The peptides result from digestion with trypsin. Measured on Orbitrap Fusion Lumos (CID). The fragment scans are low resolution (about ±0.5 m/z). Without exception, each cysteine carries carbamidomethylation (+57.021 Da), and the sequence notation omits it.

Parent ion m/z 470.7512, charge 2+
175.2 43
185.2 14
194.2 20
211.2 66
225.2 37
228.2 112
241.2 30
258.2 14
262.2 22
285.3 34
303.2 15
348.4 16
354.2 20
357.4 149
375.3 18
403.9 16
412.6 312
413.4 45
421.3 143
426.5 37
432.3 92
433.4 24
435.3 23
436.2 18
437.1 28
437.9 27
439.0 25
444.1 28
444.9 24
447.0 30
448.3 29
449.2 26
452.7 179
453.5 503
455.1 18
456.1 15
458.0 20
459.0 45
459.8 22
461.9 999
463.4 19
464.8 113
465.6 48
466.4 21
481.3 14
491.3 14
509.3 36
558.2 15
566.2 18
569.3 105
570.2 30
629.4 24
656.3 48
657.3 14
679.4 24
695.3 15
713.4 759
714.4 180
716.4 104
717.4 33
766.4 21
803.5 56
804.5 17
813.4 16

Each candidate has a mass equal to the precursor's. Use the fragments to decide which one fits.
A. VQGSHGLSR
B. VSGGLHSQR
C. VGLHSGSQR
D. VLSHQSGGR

It is A, VQGSHGLSR. Matched ions (b and y): 15 for A, 4 for B, 5 for C and 4 for D.

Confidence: 99%
Explained peaks: p-H2O²⁺ 461.9, y7 713.4, y7 iso1 714.4, y7²⁺ or y3-H2O 357.4, y8²⁺ 421.3, b2 228.2, y5 569.3, y4 432.3, b2-NH3 211.2, y6 656.3, y1 175.2, b5 509.3, y5 iso1 570.2, y4 iso1 433.4, b7 679.4, y2 262.2, b8 766.4, y6 iso1 657.3